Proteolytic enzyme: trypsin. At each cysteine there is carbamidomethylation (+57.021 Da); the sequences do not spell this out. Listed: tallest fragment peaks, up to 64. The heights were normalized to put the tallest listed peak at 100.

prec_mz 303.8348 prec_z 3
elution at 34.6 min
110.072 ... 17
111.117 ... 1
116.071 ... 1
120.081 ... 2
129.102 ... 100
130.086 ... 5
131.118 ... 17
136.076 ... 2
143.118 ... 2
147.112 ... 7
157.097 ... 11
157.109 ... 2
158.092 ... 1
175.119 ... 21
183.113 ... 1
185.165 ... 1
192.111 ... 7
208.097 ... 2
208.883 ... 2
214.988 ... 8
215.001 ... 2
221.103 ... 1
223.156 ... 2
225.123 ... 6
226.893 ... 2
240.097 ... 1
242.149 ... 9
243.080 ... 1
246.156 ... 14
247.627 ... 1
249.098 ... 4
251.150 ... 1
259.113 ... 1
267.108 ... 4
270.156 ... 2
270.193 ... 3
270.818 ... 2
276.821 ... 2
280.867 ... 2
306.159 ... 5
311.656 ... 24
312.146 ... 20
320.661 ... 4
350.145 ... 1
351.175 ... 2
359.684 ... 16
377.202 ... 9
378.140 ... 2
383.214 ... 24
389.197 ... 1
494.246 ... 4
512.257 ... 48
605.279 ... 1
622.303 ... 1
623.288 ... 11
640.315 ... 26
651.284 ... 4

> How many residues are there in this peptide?
Length: 8 residues.

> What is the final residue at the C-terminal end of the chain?
R (arginine).

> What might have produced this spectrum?
GVLQEHAR (99%)

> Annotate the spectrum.
175.119,y1
246.156,y2
383.214,y3
192.111,y3++
512.257,y4
640.315,y5
320.661,y5++
377.202,y6++
157.097,b2
157.109,y1-H2O
158.092,y1-NH3
494.246,y4-H2O
247.627,y4-H2O++
622.303,y5-H2O
623.288,y5-NH3
311.656,y5-H2O++
312.146,y5-NH3++
129.102,a2
242.149,internal LQ
249.098,internal EH-H2O
267.108,internal EH
110.072,immonium H

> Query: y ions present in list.
y1, y2, y3, y4, y5 and y6.

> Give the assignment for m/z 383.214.
The signal at m/z 383.214 corresponds to y3, namely the last 3 residues (HAR), charge 1+.

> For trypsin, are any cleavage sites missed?
Zero.

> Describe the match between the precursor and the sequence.
The calculated m/z comes out at 303.8349, for an error of -0.3 ppm.